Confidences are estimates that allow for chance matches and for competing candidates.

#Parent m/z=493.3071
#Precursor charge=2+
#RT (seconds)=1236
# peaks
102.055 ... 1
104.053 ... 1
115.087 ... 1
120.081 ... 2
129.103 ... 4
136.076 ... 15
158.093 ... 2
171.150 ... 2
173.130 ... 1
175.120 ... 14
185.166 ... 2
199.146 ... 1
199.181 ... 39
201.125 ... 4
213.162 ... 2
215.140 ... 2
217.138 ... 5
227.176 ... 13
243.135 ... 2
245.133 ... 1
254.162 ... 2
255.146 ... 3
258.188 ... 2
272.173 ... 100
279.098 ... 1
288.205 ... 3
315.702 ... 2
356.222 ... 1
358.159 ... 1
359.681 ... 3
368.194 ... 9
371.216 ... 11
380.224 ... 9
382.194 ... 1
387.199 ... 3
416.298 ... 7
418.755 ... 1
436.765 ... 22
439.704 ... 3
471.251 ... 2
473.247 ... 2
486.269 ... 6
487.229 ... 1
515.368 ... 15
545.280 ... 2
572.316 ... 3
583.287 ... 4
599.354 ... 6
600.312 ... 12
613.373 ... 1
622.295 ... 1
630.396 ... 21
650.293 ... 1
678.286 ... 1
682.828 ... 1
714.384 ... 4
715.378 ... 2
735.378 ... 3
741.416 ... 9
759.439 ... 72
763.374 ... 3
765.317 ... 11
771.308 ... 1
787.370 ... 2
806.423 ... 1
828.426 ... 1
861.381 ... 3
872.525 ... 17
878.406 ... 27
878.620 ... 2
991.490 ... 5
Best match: LLEDVKIR
Conf.: weak, 50%
Competing matches: LLEDVKLR, weak, 50%
Neutral mass: 984.600 Da
Peak identities, assuming the first: 175.12: y1, 288.21: y2, 416.30: y3, 515.37: y4, 258.19: y4++, 630.40: y5, 315.70: y5++, 759.44: y6, 380.22: y6++, 872.53: y7, 436.77: y7++, 227.18: b2, 356.22: b3, 471.25: b4, 158.09: y1-NH3, 613.37: y5-NH3, 371.22: y6-H2O++, 199.18: a2, 215.14: internal-LE-CO, 243.14: internal-LE, 102.06: E immonium

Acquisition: Organism of origin: Desulfofundulus sp. TPOSR. The sample: strain: TPOSR (DSM 110707); genome: GCF_011393055.1; material: cells; treatment: lactate (20 mM) as electron donor; time: mid-exponential phase. enzyme=trypsin. MS/MS on Orbitrap Exploris 480, fragmentation by HCD.